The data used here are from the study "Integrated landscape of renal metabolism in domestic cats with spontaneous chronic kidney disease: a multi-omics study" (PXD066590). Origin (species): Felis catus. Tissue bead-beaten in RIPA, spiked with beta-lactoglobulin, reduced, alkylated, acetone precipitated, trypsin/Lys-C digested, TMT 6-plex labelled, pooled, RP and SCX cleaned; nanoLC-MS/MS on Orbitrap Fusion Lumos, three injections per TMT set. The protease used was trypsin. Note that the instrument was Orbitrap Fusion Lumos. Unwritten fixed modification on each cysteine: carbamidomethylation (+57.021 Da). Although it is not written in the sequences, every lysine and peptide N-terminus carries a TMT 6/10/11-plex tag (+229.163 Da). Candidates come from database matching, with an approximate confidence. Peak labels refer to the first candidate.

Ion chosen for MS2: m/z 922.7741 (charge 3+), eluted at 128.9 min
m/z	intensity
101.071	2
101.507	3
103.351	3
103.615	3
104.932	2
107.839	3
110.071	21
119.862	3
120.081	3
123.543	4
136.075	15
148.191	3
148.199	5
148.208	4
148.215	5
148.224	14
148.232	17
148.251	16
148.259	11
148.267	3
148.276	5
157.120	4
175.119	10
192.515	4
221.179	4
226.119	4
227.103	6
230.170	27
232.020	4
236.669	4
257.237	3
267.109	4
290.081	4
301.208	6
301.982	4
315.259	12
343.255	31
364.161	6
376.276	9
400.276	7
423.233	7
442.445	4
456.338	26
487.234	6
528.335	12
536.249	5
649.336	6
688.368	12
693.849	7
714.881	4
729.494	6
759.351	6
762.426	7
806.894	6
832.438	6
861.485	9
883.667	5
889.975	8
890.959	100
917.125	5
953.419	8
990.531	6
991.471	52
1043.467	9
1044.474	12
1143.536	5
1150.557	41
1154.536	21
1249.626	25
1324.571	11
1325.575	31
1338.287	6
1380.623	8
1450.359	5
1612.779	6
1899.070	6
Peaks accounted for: 175.119: y1 +R; 536.249: y4 +TME; 649.336: y5 +L; 762.426: y6 +L; 861.485: y7 +V; 990.531: y8 +E; 1150.557: y9 +C; 1249.626: y10 +V; 693.849: y11^2 +H; 1612.779: y13 +PE; 806.894: y13^2; 301.208: b1 +A; 400.276: b2 +V; 528.335: b3 +Q; 688.368: b4 +C; 991.471: b7 +TSD; 1154.536: b8 +Y; 1380.623: b10 +PE; 759.351: b11^2 +H; 953.419: b14^2 +VCE; 364.161: PEH internal; 101.071: imm Q; 110.071: imm H; 136.075: imm Y; 230.170: cleaved tag
Shortlist:
1) AVQCTSDYPEHVCEVLLTMER	0.99
Backbone bonds with an ion: 15 of 20 | From protein: RRM domain-containing protein (SART3, A0ABI8A6E9) | Position in protein: 630-650 | Precursor neutral mass: 2765.300 Da